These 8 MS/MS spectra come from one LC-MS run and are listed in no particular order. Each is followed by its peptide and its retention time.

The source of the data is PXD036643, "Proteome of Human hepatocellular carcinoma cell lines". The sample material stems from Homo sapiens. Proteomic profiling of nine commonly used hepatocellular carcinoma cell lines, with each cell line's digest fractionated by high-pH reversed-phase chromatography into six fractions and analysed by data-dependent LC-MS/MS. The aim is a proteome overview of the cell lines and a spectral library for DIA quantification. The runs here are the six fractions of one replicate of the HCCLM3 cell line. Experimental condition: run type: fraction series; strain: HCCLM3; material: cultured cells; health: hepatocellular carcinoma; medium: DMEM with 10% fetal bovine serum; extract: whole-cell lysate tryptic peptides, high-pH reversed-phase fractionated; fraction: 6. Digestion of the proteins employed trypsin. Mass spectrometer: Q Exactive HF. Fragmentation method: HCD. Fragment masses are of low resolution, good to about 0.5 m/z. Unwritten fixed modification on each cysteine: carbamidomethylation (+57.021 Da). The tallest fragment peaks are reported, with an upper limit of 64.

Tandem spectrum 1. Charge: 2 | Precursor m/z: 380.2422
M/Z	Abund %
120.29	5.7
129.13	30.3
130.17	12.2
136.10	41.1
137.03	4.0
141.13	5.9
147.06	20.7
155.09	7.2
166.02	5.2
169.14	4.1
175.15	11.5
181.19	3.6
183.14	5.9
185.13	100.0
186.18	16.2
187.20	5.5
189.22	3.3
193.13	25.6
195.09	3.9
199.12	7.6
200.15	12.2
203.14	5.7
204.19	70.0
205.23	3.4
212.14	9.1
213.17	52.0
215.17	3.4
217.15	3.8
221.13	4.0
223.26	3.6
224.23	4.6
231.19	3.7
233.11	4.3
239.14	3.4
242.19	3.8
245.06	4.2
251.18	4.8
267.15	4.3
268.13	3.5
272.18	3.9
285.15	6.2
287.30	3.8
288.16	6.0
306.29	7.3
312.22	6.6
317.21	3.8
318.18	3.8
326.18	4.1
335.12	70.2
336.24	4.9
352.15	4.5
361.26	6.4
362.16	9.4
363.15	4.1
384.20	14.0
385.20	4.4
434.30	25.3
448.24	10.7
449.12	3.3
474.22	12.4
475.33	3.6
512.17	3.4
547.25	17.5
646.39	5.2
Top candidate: LVIVMGK
Estimated confidence: 99%
Alternative assignments: n/a
Identified fragments: 185.13 a2 | 335.12 y3 | 204.19 y2 | 213.17 b2 | 129.13 y1-H2O | 434.30 y4 | 147.06 y1 | 547.25 y5 | 646.39 y6 | 326.18 b3 | 195.09 b2-H2O
Elution time: 40.4 minutes

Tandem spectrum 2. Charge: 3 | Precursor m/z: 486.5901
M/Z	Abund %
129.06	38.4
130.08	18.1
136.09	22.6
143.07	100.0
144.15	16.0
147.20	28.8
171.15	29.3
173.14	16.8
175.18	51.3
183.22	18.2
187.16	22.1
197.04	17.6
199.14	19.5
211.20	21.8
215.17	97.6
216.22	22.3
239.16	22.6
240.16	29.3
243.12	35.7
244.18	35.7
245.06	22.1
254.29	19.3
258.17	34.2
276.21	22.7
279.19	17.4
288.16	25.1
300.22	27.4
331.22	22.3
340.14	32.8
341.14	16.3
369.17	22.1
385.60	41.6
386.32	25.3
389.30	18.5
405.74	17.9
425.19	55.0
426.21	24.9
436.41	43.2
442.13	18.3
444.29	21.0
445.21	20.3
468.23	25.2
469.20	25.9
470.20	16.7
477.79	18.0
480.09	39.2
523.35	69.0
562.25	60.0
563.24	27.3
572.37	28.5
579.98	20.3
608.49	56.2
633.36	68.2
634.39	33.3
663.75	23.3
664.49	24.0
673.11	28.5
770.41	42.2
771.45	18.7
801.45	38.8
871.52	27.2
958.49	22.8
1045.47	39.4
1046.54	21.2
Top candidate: LEGISSTHAHHLR
Estimated confidence: 99%
Alternative assignments: n/a
Identified fragments: 215.17 a2 | 523.35 y9++ | 633.36 y5 | 562.25 y4 | 608.49 y11++ | 425.19 y3 | 175.18 y1 | 436.41 y7++ | 770.41 y6 | 385.60 y6++ | 1045.47 y9 | 480.09 y8++ | 243.12 b2 | 634.39 y5 M+1 | 673.11 y12++ | 300.22 b3 | 563.24 y4 M+1 | 871.52 y7 | 288.16 y2 | 958.49 y8 | 1046.54 y9 M+1 | 579.98 y10++ | 771.45 y6 M+1
Elution time: 34.1 minutes

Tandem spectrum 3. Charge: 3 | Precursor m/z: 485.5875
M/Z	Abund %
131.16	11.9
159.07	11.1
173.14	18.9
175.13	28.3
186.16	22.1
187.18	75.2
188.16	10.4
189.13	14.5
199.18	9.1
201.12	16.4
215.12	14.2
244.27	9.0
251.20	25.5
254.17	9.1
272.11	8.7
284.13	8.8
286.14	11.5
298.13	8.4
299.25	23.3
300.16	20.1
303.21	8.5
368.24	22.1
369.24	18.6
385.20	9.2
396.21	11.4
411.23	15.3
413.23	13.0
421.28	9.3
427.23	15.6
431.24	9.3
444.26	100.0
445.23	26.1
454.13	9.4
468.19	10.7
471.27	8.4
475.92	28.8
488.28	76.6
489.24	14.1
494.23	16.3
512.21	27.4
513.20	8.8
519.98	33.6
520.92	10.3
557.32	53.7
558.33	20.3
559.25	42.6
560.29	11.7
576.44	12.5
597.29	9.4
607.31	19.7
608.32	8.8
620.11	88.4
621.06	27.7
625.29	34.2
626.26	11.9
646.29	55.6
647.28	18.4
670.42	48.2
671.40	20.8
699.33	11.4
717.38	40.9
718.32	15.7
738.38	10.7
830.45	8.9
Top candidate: LHCTILASAGQQR
Estimated confidence: 99%
Alternative assignments: n/a
Identified fragments: 488.28 y4 | 646.29 y6 | 559.25 y5 | 717.38 y7 | 625.29 b5 | 175.13 y1 | 512.21 b4 | 251.20 b2 | 607.31 b5-H2O | 647.28 y6 M+1 | 494.23 b4-H2O | 718.32 y7 M+1 | 411.23 b3 | 489.24 y4 M+1 | 413.23 y3-H2O | 626.26 b5 M+1 | 560.29 y5 M+1 | 286.14 y2-NH3 | 738.38 b6 | 597.29 a5 | 431.24 y3 | 830.45 y8 | 513.20 b4 M+1 | 608.32 b5-H2O M+1 | 303.21 y2 | 471.27 y4-NH3
Elution time: 29.3 minutes

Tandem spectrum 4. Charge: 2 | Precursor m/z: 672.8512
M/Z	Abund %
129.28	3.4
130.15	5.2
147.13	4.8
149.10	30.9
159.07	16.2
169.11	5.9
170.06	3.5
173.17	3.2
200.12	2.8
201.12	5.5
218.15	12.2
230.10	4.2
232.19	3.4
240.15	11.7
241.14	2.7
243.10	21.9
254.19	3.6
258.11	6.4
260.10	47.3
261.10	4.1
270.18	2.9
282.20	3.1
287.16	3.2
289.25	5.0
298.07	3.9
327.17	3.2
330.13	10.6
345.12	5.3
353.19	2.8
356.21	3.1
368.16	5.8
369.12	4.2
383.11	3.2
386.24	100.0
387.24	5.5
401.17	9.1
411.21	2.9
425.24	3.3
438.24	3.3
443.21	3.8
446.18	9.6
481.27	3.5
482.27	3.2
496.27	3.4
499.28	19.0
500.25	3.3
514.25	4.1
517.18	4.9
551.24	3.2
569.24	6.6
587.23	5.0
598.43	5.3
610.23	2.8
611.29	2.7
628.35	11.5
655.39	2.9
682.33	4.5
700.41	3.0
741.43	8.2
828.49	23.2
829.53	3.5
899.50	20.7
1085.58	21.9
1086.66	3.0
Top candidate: MQWASLELPAAK
Estimated confidence: 99%
Alternative assignments: n/a
Identified fragments: 386.24 y4 | 260.10 b2 | 828.49 y8 | 243.10 b2-NH3 | 1085.58 y10 | 899.50 y9 | 499.28 y5 | 159.07 Imm-W | 218.15 y2 | 628.35 y6 | 446.18 b3 | 741.43 y7 | 368.16 y4-H2O | 387.24 y4 M+1 | 201.12 y2-NH3 | 130.15 y1-NH3 | 587.23 b5-NH3 | 289.25 y3 | 517.18 b4 | 147.13 y1 | 481.27 y5-H2O | 829.53 y8 M+1 | 232.19 a2 | 1086.66 y10 M+1 | 200.12 y2-H2O
Elution time: 63.2 minutes

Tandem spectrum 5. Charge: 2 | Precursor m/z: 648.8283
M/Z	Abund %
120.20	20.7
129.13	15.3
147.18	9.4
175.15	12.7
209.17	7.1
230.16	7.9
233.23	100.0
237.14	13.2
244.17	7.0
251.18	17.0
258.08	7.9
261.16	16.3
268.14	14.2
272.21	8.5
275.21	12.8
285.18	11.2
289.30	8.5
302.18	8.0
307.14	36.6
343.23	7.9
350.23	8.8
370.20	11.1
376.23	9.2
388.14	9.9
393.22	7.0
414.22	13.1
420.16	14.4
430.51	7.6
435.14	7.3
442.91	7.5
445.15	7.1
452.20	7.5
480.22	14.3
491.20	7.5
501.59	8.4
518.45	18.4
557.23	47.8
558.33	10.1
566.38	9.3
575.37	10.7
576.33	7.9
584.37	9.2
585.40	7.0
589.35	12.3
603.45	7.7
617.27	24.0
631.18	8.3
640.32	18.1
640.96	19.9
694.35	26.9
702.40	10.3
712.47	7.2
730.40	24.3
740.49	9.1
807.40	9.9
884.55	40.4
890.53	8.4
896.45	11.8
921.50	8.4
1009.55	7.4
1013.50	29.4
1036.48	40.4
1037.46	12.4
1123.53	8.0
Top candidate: FIDNLHHLCK
Estimated confidence: 99%
Alternative assignments: n/a
Identified fragments: 233.23 a2 | 557.23 y4 | 1036.48 y8 | 307.14 y2 | 694.35 y5 | 261.16 b2 | 129.13 y1-H2O | 420.16 y3 | 1037.46 y8 M+1 | 575.37 y9++ or a5 | 558.33 y4 M+1 | 807.40 y6 | 147.18 y1 | 376.23 b3 | 740.49 b6 | 921.50 y7 | 603.45 b5 | 244.17 b2-NH3
Elution time: 28.9 minutes

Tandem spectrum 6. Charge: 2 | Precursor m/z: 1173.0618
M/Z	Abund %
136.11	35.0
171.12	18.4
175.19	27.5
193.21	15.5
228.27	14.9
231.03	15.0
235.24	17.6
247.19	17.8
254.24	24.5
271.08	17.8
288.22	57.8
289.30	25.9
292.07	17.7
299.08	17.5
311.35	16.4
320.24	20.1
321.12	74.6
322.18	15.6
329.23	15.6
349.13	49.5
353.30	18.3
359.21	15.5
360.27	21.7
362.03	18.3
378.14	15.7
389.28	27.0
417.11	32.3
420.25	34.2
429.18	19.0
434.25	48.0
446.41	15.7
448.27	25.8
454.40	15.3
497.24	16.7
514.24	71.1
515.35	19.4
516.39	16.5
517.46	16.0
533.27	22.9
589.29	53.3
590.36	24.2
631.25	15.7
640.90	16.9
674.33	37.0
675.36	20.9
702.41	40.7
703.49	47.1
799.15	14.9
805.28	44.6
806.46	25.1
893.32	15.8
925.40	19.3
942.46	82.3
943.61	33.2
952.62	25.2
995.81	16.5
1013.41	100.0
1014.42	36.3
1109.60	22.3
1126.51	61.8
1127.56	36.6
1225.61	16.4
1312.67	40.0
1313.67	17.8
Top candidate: IGAGYVGGPTCSVIAHMCPEIR
Estimated confidence: 99%
Alternative assignments: n/a
Identified fragments: 1013.41 y8 | 942.46 y7 | 514.24 y4 | 1126.51 y9 | 288.22 y2 | 434.25 a5 | 805.28 y6 | 1312.67 y11 | 674.33 y5 | 1127.56 y9 M+1 | 1014.42 y8 M+1 | 136.11 Imm-Y | 943.61 y7 M+1 | 417.11 y3 | 175.19 y1 | 806.46 y6 M+1 | 533.27 a6 | 1109.60 y9-NH3 | 675.36 b8 | 515.35 y4 M+1 | 925.40 y7-NH3 | 171.12 b2 | 1313.67 y11 M+1 | 271.08 a4 or y2-NH3 | 299.08 b4 | 497.24 y4-NH3 | 1225.61 y10
Elution time: 59.5 minutes

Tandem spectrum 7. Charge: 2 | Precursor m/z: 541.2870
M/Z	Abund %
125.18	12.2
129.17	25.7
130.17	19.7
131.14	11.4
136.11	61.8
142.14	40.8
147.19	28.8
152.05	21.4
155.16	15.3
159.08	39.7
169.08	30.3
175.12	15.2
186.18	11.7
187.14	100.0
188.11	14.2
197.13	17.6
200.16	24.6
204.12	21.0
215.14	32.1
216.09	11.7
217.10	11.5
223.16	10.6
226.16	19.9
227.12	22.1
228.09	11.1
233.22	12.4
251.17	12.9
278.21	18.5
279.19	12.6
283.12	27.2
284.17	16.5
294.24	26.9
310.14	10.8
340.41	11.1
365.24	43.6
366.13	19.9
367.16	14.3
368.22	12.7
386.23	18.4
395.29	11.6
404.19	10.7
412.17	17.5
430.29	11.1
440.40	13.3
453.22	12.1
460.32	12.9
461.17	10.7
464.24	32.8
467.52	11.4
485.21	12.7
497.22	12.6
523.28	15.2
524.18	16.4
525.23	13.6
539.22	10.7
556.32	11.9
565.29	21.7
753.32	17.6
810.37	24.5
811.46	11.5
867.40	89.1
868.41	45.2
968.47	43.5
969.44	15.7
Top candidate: LTGGGMTVAFK
Estimated confidence: 99%
Alternative assignments: n/a
Identified fragments: 187.14 a2 | 867.40 y9 | 868.41 y9 M+1 | 365.24 y3 | 968.47 y10 | 464.24 y4 | 215.14 b2 | 147.19 y1 | 283.12 y5++ | 294.24 y2 | 810.37 y8 | 565.29 y5 | 386.23 b5 | 753.32 y7 | 197.13 b2-H2O | 969.44 y10 M+1 | 811.46 y8 M+1
Elution time: 43.7 minutes

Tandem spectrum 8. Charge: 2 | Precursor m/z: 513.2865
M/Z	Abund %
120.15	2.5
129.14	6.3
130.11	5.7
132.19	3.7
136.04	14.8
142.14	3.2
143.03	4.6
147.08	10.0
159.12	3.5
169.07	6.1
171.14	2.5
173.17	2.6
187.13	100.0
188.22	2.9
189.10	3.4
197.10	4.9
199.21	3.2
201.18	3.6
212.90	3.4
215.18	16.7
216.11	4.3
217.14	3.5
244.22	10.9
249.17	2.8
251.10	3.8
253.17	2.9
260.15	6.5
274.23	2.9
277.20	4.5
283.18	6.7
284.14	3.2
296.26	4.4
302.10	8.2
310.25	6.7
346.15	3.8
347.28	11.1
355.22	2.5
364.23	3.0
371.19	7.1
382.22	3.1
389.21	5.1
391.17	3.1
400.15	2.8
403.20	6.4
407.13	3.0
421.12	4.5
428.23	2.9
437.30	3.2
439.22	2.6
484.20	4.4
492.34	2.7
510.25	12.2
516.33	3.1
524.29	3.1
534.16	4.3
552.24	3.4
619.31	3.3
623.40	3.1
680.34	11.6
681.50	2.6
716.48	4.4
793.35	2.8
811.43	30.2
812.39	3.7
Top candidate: TIMGIYSIK
Estimated confidence: 99%
Alternative assignments: n/a
Identified fragments: 187.13 a2 | 811.43 y7 | 215.18 b2 | 136.04 Imm-Y | 510.25 y4 | 680.34 y6 | 347.28 y3 | 147.08 y1 | 260.15 y2 | 403.20 b4 | 197.10 b2-H2O | 346.15 b3 | 812.39 y7 M+1 | 623.40 y5 | 516.33 b5 | 492.34 y4-H2O | 681.50 y6 M+1
Elution time: 53.2 minutes